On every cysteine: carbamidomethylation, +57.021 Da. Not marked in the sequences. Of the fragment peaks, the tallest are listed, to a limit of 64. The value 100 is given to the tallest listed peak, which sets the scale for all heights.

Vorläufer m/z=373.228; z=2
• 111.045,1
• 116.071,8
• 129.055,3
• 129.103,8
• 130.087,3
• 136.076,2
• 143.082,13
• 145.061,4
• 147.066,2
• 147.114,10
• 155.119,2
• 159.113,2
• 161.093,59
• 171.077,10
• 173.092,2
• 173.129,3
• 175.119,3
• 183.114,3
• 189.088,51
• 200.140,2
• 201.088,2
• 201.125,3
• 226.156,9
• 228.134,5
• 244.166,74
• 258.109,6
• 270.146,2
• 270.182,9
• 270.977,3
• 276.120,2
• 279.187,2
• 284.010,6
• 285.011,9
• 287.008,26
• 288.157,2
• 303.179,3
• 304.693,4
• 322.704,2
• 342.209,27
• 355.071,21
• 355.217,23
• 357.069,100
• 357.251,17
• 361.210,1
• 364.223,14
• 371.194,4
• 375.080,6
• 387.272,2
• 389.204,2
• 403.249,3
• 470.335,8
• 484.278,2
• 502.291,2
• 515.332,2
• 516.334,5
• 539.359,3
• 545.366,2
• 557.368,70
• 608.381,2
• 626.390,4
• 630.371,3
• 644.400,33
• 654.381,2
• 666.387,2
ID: TSSLLPK
Match confidence: very strong, 99%
Alternatives: n/a
Molecular formula: C33H60N8O11 | Calculated monoisotopic mass: 744.4382 Da | Explained intensity: 58% | Bond coverage: 6 of 6 | From protein: Fanconi anemia group G protein (FANCG, O15287) | Location: 424-430 | Organism: Homo sapiens | Precursor neutral mass: 744.441 Da
Fragment matches: 244.166 = y2, 557.368 = y5, 161.093 = a2, 189.088 = b2, 644.400 = y6, 357.251 = y3, 364.223 = precursor-H2O^2, 147.114 = y1, 171.077 = b2-H2O, 226.156 = y2-H2O, 270.182 = y5-H2O^2, 470.335 = y4, 129.103 = y1-H2O, 258.109 = b3-H2O, 371.194 = b4-H2O, 626.390 = y6-H2O, 201.125 = internal-SL, 173.129 = internal-SL-CO, 539.359 = y5-H2O, 183.114 = internal-SL-H2O, 130.087 = y1-NH3, 389.204 = b4, 322.704 = y6^2, 288.157 = internal-SSL, 484.278 = b5-H2O, 270.146 = internal-SSL-H2O, 502.291 = b5, 276.120 = b3, 279.187 = y5^2, 361.210 = a4

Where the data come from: The sample was sourced from Homo sapiens. Proteins were proteolysed with trypsin. These are HCD spectra.